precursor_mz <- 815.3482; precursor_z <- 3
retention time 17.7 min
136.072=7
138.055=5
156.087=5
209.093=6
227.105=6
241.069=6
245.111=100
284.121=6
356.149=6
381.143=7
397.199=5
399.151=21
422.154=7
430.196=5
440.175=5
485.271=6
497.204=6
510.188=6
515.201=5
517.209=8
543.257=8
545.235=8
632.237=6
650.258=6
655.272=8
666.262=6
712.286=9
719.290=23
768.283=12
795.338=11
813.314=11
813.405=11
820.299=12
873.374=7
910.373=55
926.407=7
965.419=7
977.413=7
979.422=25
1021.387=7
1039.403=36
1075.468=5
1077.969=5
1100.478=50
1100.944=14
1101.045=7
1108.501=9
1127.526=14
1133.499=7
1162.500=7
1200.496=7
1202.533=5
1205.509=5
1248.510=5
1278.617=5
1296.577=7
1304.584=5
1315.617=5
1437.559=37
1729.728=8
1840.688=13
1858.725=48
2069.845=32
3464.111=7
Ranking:
1. DRHEQEDEPEGDYEEVLEPE - 0.90
Modified residues: none
Bonds covered: 8 of 19
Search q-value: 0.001
Protein match: Hematopoietic lineage cell-specific protein (HCLS1, P14317)
Protein positions: 385-404
Taxon: Homo sapiens
Order not fixed by the main ion series: D1-E6, P9-D12, Y13-E14, L17-E18, P19-E20
Ions assigned: 245.111 is y2 | 795.338 is b6 | 910.373 is b7 | 1039.403 is b8 | 1437.559 is b12 | 719.290 is b12++ | 1729.728 is b14 | 1858.725 is b15 | 979.422 is b16++ | 1100.478 is b18++ | 227.105 is y2-H2O | 356.149 is y3-H2O | 1077.969 is y18-H2O++ | 1021.387 is b8-H2O | 1248.510 is b10-NH3 | 1840.688 is b15-H2O | 399.151 is internal PEGD | 422.154 is internal YEE

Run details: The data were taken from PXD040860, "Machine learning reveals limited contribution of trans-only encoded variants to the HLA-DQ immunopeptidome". Derived from Homo sapiens. Sample details: run type: fraction series; strain: IHW09093; material: HLA-homozygous B lymphoblastoid cells; medium: RPMI with 15% fetal bovine serum and sodium pyruvate; extract: HLA-DQ-bound peptides (SPVL3 antibody affinity eluate); fraction: RP-HPLC fraction 20. Enzyme: none (no digestion step). The measurements were made on TripleTOF 5600.